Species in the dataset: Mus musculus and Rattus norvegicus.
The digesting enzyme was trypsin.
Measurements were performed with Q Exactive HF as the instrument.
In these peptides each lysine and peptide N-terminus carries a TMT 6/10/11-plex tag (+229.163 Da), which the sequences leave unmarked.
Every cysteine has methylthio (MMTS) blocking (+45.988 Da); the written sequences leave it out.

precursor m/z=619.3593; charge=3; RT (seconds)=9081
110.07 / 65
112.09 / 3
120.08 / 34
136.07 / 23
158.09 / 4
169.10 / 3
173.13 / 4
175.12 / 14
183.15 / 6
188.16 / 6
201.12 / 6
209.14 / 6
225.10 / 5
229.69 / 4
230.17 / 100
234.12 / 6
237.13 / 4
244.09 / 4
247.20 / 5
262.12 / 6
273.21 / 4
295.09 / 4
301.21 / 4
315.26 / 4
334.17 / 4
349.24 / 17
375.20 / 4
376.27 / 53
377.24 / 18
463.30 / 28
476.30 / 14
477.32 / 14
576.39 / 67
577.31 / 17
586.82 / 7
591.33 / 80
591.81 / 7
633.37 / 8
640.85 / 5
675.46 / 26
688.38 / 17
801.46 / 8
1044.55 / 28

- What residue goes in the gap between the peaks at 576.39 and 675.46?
  The gap comes to 99.07. The residue that fits is valine (V), residue mass 99.07.

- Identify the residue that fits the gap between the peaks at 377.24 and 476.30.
  The gap is 99.06, which matches valine (V), residue mass 99.07.

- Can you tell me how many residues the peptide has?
  Its length is 12 residues.

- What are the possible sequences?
  FVDPIQDHVLSK (secure, 99%)

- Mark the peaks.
  376.27 = y(1) | 463.30 = y(2) | 576.39 = y(3) | 675.46 = y(4) | 633.37 = y(9)^2 | 377.24 = b(1) | 476.30 = b(2) | 591.33 = b(3) | 688.38 = b(4) | 801.46 = b(5) | 1044.55 = b(7) | 640.85 = b(9)^2 | 349.24 = a(1) | 173.13 = internal LS-28 | 201.12 = internal LS | 209.14 = internal HV-28 | 237.13 = internal HV | 244.09 = internal QD | 110.07 = imm(H) | 120.08 = imm(F) | 230.17 = cleaved tag

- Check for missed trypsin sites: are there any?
  Zero.